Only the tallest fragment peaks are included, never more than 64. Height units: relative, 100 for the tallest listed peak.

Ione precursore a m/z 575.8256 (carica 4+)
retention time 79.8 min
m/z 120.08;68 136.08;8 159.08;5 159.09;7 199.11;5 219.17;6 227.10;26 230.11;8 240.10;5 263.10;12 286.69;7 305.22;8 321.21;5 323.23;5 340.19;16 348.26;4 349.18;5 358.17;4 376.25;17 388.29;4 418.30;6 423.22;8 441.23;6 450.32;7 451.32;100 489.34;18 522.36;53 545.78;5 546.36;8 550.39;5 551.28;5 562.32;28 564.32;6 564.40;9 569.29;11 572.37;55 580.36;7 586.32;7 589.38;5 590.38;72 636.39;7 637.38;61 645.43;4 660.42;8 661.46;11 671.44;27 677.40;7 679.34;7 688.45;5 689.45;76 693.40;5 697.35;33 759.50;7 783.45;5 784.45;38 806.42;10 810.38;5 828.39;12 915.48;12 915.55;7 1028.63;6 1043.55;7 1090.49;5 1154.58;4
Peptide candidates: {"(+304.21)-ALTVPELTQQMFDAK(+304.21)": "very high, 99%"}
Molecular formula: C91[13C]14H172N20[15N]4O30S; Calculated monoisotopic mass: 2299.2743 Da; Bonds covered: 11 of 14; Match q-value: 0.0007; Order taken from the database: P5-E6, T8-Q9, Q10-M11
Peak labels:
  120.08 imm(F)
  199.11 internal-PE-CO
  227.10 internal-PE
  230.11 internal-TQ
  263.10 internal-FD
  305.22 intact tag
  340.19 internal-PEL
  348.26 a(1)
  358.17 internal-TQQ
  376.25 b(1)
  441.23 internal-PELT
  451.32 y(1)
  489.34 b(2)
  522.36 y(2)
  569.29 internal-PELTQ
  572.37 b(3)-H2O
  590.38 b(3)
  637.38 y(3)
  661.46 a(4)
  671.44 b(4)-H2O
  689.45 b(4)
  697.35 internal-PELTQQ
  784.45 y(4)
  806.42 y(11)++
  915.55 b(6)
  1028.63 b(7)
  1043.55 y(6)
  1154.58 y(7)-NH3

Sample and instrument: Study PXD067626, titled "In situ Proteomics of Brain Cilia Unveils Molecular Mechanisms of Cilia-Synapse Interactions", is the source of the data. This one is from Mus musculus. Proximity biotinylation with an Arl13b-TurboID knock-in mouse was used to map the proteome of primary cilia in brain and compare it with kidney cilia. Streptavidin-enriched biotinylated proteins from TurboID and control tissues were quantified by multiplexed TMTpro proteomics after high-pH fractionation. Sample conditions: extract: streptavidin-enriched biotinylated proteins; fraction: fraction 7. Protein digestion was performed with trypsin. The technique used to fragment the peptides was HCD.